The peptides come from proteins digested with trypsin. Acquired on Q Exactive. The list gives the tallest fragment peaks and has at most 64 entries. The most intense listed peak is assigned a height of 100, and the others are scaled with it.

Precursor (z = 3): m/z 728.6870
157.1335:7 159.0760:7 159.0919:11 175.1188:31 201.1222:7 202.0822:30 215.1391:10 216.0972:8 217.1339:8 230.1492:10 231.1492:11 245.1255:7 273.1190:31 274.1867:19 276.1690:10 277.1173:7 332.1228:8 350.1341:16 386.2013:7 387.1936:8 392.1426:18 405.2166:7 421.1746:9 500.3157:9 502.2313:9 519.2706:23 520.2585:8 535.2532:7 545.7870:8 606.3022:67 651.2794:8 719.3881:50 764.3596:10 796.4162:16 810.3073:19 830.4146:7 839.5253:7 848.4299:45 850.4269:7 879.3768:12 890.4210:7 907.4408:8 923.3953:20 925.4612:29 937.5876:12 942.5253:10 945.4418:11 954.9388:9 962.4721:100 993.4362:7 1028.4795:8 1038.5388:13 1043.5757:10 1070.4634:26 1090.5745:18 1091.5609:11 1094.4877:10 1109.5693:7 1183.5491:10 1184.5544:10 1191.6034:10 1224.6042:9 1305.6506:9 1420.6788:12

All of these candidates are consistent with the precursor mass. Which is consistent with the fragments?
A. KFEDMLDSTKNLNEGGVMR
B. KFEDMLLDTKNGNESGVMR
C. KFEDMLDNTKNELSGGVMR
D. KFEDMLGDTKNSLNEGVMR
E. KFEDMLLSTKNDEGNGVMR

C, sequence KFEDMLDNTKNELSGGVMR.

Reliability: 99%
Assignments: y1 (175.1188), LS internal (201.1222), SGG internal (202.0822), NT internal (216.0972), TK internal (230.1492), b2 (276.1690), FE internal (277.1173), FED internal (392.1426), b3 (405.2166), b4-H2O (502.2313), y5 (519.2706), y10^2+ (545.7870), y6 (606.3022), b5 (651.2794), y7 (719.3881), b6 (764.3596), y8-H2O (830.4146), y8 (848.4299), b7 (879.3768), b16^2+ (890.4210), y9-NH3 (945.4418), y17^2+ (954.9388), y9 (962.4721), b8 (993.4362), y18^2+ (1028.4795), y10 (1090.5745), b9 (1094.4877), y11 (1191.6034), y12 (1305.6506), y13 (1420.6788)